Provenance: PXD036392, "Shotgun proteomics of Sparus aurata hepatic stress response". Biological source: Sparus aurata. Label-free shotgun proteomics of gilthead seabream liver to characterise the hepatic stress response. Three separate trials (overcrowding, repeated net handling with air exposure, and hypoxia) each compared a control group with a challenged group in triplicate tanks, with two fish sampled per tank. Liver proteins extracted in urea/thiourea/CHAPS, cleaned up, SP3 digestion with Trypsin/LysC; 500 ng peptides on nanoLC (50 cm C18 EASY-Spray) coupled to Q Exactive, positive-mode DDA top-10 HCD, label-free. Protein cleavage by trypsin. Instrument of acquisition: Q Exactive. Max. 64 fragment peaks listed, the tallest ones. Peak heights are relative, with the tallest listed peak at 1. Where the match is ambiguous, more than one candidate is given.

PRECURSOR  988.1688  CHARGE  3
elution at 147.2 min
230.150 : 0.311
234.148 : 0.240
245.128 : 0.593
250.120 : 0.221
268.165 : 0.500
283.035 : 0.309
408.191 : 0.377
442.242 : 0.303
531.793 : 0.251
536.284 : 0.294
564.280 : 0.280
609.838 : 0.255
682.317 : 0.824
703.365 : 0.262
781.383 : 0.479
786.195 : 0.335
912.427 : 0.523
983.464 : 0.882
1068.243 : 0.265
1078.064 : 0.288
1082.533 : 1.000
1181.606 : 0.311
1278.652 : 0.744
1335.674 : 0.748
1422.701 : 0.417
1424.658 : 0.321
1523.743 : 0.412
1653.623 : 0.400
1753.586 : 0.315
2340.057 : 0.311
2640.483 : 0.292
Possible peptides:
1. TKPFYPGLLQYMTSGPVVAMVWEGYK (90%)
Chemical formula: C141H208N30O36S2; Calculated mass: 2961.4809 Da; Intensity explained: 64%; Backbone bonds with an ion: 11 of 25; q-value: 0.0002; Source protein: Nucleoside diphosphate kinase (NME4, A0A671W9T0); Organism: Sparus aurata; Observed mass: 2961.485 Da
Fragment assignments: y5+ (682.317); y6+ (781.383); y7+ (912.427); y8+ (983.464); y9+ (1082.533); y10+ (1181.606); y11+ (1278.652); y12+ (1335.674); y13+ (1422.701); y14+ (1523.743); b2+ (230.150); internal-PF (245.128); internal-PGL (268.165); internal-PFY (408.191); internal-KPFY (536.284)